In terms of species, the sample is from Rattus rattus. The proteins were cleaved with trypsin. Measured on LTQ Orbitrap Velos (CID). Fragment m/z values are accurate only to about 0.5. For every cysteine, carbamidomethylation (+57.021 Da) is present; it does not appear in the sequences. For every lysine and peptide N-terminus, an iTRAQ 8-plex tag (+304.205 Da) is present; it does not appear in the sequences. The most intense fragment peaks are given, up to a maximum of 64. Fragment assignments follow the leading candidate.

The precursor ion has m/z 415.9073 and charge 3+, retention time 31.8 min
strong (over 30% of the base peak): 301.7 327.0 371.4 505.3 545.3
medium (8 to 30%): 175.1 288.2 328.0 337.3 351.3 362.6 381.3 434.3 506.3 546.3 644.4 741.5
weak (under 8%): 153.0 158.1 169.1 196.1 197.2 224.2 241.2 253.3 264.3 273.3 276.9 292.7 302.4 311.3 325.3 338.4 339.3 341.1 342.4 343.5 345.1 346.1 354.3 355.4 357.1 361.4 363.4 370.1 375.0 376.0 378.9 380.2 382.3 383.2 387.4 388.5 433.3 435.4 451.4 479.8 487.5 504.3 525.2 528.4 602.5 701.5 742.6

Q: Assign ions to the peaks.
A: 175.1 = y1 | 288.2 = y2 | 301.7 = b3++ | 351.3 = b4++ | 371.4 = y6++ | 434.3 = b1 | 435.4 = b1 isotope | 505.3 = b2 | 506.3 = b2 isotope | 545.3 = y4 | 546.3 = y4 isotope | 644.4 = y5 | 741.5 = y6 | 742.6 = y6 isotope

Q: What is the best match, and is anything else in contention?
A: EAPVQELR
Posterior probability: 99%

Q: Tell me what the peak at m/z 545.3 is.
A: The peak at m/z 545.3 comes from y4, that is, the last 4 residues (QELR), charge 1+.